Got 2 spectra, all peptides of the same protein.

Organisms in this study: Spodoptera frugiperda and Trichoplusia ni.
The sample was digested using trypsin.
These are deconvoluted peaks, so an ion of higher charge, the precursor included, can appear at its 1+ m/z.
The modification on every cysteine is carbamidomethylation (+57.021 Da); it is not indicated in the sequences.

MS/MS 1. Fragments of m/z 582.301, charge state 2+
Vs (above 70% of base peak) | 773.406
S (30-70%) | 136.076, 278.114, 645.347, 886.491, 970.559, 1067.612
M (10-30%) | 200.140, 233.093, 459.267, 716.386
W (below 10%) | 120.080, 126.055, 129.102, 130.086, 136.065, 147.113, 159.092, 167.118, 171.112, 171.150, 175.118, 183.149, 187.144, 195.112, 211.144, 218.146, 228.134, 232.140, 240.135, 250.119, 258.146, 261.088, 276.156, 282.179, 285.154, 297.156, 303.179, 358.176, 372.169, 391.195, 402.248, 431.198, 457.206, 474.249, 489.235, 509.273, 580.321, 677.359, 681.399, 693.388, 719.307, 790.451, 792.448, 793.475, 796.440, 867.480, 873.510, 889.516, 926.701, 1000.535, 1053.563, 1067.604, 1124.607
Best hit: YNIGAWGVAGR
Match confidence: high
Peak assignments: imm(Y) (136.076) | imm(W) (159.092) | IG internal (171.112) | y1 (175.118) | NI-CO internal (200.140) | NI internal (228.134) | y2 (232.140) | a2 (250.119) | b2-NH3 (261.088) | b2 (278.114) | NIG internal (285.154) | y3 (303.179) | GAWG internal (372.169) | b3 (391.195) | y4 (402.248) | b4-NH3 (431.198) | y5 (459.267) | y6 (645.347) | y7 (716.386) | y8 (773.406) | y9 (886.491) | y10 (1000.535)

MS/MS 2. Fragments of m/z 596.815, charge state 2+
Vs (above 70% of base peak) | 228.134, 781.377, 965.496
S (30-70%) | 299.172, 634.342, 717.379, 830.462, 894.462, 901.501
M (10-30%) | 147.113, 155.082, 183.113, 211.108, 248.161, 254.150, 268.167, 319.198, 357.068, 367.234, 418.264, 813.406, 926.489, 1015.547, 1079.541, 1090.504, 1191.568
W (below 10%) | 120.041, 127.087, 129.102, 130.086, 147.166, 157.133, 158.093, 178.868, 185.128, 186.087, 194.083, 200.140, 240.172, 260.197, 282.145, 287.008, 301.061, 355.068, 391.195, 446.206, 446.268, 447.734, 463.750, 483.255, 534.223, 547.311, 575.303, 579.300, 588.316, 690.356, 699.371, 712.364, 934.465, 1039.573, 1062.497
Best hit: LNALM[Oxidation]SEVATK
Match confidence: high
Peak assignments: y1-H2O (129.102) | y1-NH3 (130.086) | y1 (147.113) | AL-CO internal (157.133) | NA-CO internal (158.093) | AL internal (185.128) | NA internal (186.087) | a2 (200.140) | b2-NH3 (211.108) | b2 (228.134) | y2 (248.161) | b3-NH3 (282.145) | b3 (299.172) | y3 (319.198) | y7^2 (391.195) | y4 (418.264) | NALM[Oxidation] internal (446.206) | y8^2 (447.734) | y9^2 (483.255) | y5 (547.311) | y6 (634.342) | y7-CH4SO (717.379) | y7 (781.377) | y8-CH4SO (830.462) | y8 (894.462) | y9-CH4SO (901.501) | y9 (965.496) | y10-CH4SO (1015.547) | y10 (1079.541)

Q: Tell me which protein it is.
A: Saccharopine dehydrogenase-like oxidoreductase (LOC113496382, A0A7E5VSQ4, Trichoplusia ni).

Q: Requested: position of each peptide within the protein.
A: YNIGAWGVAGR (30-40), LNALMSEVATK (45-55).

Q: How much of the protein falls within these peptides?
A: Residues covered: 22; residues in the protein: 422; coverage: 5%.